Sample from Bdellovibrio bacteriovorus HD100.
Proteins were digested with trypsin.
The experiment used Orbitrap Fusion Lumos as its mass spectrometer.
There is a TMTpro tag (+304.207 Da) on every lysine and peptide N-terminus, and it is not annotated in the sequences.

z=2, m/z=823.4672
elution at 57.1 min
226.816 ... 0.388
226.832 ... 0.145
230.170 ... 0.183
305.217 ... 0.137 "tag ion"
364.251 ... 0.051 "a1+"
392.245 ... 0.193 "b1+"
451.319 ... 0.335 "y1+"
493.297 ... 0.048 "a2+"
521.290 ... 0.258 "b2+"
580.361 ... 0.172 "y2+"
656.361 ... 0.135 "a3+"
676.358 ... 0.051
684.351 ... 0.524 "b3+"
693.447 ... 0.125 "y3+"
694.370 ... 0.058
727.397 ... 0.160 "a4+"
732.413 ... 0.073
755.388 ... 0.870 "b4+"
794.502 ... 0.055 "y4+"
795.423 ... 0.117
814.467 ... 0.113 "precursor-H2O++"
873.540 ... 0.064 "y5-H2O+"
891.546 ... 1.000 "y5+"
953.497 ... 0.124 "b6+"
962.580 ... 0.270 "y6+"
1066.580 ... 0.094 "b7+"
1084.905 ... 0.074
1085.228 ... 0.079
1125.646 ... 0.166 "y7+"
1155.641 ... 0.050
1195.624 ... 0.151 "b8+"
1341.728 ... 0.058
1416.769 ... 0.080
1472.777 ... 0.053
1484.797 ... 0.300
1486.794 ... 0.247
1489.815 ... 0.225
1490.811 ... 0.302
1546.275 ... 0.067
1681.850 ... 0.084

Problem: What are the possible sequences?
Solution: SEYAPTLEK
Est. probability: 99%

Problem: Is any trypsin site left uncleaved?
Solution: None were missed.

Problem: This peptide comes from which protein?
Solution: Alpha/beta hydrolase (Bd0393, Q6MQR7), residues 235 to 243.

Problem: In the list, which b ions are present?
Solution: b1, b2, b3, b4, b6, b7 and b8.

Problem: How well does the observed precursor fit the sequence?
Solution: We calculate m/z 823.4683, so the error is -1.3 ppm.